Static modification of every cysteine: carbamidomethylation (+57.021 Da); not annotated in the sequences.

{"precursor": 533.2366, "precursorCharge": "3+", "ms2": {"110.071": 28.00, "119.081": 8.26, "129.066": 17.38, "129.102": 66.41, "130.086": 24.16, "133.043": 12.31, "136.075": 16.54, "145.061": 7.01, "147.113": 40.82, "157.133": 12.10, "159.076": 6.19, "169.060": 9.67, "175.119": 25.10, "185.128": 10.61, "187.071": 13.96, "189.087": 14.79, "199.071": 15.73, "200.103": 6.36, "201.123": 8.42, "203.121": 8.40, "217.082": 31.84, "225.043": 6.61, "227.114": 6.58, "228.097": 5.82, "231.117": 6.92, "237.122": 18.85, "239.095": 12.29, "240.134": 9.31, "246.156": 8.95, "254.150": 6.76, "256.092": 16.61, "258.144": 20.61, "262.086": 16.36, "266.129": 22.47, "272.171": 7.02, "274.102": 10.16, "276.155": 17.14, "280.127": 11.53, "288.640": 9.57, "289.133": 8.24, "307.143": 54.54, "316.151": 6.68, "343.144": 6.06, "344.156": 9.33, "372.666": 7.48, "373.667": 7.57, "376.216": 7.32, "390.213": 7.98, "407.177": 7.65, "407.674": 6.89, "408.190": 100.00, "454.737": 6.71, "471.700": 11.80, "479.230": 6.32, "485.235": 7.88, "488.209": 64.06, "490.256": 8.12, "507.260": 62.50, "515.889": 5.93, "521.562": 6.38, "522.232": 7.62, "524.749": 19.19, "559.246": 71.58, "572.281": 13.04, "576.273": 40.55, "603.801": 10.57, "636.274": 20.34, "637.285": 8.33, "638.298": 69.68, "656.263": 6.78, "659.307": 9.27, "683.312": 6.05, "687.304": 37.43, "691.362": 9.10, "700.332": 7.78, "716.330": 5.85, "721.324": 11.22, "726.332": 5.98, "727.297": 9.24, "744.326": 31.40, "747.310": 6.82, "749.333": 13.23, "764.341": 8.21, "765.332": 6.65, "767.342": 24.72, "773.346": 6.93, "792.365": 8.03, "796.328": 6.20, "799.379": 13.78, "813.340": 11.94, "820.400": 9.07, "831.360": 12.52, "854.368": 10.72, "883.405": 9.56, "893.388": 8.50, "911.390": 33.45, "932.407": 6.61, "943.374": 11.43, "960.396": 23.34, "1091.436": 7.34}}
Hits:
1) SREDAQGSEMVTCK	almost certain
Chemical formula: C61H104N20O26S2
Calculated mass: 1596.6872 Da
Error: +0.5 ppm
Backbone bonds with an ion: 10 of 13
From protein: Gigaxonin (GAN, Q9H2C0)
Residues: 478-491
Order not fixed by the main ion series: S1-D4
Fragment ions:
129.10  y(1)-H2O
130.09  y(1)-NH3
133.04  C(cam) immonium
145.06  int GS
147.11  y(1)
159.08  int DA-CO
187.07  int DA
189.09  int SE-CO
199.07  int SE-H2O
200.10  int AQ
201.12  int VT
203.12  int MV-CO
217.08  int SE
227.11  b(2)-NH3
231.12  int MV
256.09  int GSE-H2O
262.09  int TC
274.10  int GSE
280.13  b(5) 2+
289.13  y(2)-H2O
307.14  y(2)
344.16  b(6) 2+
372.67  b(7) 2+
407.18  b(8)-H2O 2+
407.67  b(8)-NH3 2+
408.19  y(3)
471.70  b(9)-H2O 2+
488.21  b(4)
507.26  y(4)
559.25  b(5)
638.30  y(5)
659.31  a(6)
687.30  b(6)
716.33  a(7)
727.30  b(7)-NH3
744.33  b(7)
749.33  y(6)-H2O
767.34  y(6)
813.34  b(8)-H2O
831.36  b(8)
854.37  y(7)
893.39  y(8)-H2O
911.39  y(8)
932.41  a(9)
943.37  b(9)-NH3
960.40  b(9)
1091.44  b(10)

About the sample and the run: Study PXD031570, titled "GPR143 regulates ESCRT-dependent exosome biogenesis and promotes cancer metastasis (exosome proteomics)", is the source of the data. The sample material stems from Homo sapiens. Conditions of this sample: strain: MCF7; material: exosomes. Instrument for these spectra: Q Exactive.